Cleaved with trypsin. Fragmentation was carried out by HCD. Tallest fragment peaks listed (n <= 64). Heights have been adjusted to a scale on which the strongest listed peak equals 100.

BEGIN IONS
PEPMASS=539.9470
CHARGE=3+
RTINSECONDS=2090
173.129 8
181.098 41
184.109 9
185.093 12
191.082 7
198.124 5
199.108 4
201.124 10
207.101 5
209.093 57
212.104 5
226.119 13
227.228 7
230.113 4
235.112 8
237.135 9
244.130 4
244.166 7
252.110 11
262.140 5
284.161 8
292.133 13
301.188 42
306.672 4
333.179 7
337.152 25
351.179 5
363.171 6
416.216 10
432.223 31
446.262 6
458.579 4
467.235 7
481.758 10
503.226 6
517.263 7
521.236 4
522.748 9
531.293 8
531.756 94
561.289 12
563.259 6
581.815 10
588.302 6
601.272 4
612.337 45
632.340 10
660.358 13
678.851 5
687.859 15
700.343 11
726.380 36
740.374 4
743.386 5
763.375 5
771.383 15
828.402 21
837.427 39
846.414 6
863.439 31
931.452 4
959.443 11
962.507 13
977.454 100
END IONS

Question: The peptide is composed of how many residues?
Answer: Number of residues: 15.

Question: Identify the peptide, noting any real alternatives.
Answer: {"EPQTTVVHNPVDGPK": "99%"}

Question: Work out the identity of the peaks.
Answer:
| m/z | ion |
|---|---|
| 244.17 | y2 |
| 301.19 | y3 |
| 416.22 | y4 |
| 612.34 | y6 |
| 306.67 | y6^2 |
| 726.38 | y7 |
| 863.44 | y8 |
| 432.22 | y8^2 |
| 962.51 | y9 |
| 481.76 | y9^2 |
| 531.29 | y10^2 |
| 581.82 | y11^2 |
| 632.34 | y12^2 |
| 284.16 | y3-NH3 |
| 846.41 | y8-NH3 |
| 687.86 | y13-NH3^2 |
| 209.09 | b2-H2O |
| 337.15 | b3-H2O |
| 199.11 | a2 |
| 351.18 | internal VHN |
Apparently also in the isolation window: KDSSVANEQVDLADK [z=3] - b2 244.13, y2 262.14, y3 333.18, y4 446.26, b5 517.26, y5 561.29, b6 588.30, y6 660.36, b9 959.44